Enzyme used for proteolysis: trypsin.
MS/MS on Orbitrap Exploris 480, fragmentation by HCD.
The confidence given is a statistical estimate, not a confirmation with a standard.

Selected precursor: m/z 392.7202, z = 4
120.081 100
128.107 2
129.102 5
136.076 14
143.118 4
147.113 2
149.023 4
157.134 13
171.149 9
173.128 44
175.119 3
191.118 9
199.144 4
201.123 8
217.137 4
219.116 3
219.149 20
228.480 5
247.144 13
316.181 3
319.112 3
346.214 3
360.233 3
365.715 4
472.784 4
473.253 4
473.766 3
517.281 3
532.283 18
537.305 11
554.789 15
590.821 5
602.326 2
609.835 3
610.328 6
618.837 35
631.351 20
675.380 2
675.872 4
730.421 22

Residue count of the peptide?
Its length is 13 residues.

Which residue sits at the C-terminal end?
K, lysine.

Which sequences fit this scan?
1. FAIYETVRDRVAK (secure)

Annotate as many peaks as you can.
120.081 -> imm F; 129.102 -> y(1)-H2O; 136.076 -> imm Y; 147.113 -> y(1); 191.118 -> a(2); 201.123 -> y(2)-NH3; 219.116 -> b(2); 472.784 -> y(8)^2; 537.305 -> y(9)^2; 609.835 -> y(10)-H2O^2; 610.328 -> y(10)-NH3^2; 618.837 -> y(10)^2; 675.380 -> y(11)^2; 675.872 -> b(11)^2
Further peaks fit a co-eluting peptide: SLFVVVGDRGK, 3+, precursor 392.90. Ions: 360.233 -> y(3); 532.283 -> y(5); 631.351 -> y(6); 730.421 -> y(7)